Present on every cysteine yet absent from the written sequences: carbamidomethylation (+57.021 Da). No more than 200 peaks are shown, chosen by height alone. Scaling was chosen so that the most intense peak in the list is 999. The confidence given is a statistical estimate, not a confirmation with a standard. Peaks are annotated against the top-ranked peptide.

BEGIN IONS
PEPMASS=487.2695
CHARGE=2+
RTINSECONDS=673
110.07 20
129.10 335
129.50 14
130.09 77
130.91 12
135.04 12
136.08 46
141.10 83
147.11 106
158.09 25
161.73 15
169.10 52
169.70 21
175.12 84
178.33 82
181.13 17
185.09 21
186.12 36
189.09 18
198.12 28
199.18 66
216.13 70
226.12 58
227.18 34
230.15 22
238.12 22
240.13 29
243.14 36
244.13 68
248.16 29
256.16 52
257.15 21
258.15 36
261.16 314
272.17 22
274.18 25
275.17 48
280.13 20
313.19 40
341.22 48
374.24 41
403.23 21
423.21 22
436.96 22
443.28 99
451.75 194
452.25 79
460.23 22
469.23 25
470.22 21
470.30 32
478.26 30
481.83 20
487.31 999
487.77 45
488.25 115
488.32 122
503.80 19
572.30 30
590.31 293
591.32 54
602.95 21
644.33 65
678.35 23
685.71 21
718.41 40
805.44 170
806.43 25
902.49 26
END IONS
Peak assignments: 147.11 y1 +K, 248.16 y2 +T, 590.31 y6, 718.41 y7 +K, 805.44 y8 +S, 403.23 y8²⁺, 902.49 y9 +P, 451.75 y9²⁺, 169.10 b2 +AP, 129.10 y1-H2O, 130.09 y1-NH3, 230.15 y2-H2O, 572.30 y6-H2O, 238.12 b3-H2O, 141.10 a2, 478.26 precursor-H2O²⁺, 452.25 y9²⁺ M+1, 591.32 y6 M+1
Match: APSKPSASTK
Reliability: 99%
PTMs: none; Intensity explained: 34%; Backbone bonds with an ion: 6 of 9; Stretches of unproven order: P5-S8

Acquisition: Sample source (organism): Homo sapiens. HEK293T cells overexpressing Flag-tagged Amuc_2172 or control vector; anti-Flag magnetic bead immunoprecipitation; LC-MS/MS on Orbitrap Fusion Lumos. Recorded for this sample: strain: HEK293T; material: cells; genotype: control vector; treatment: control (empty vector); extract: anti-Flag immunoprecipitation. Protease used: trypsin. Mass spectrometer: Orbitrap Fusion Lumos. Fragmentation method: HCD.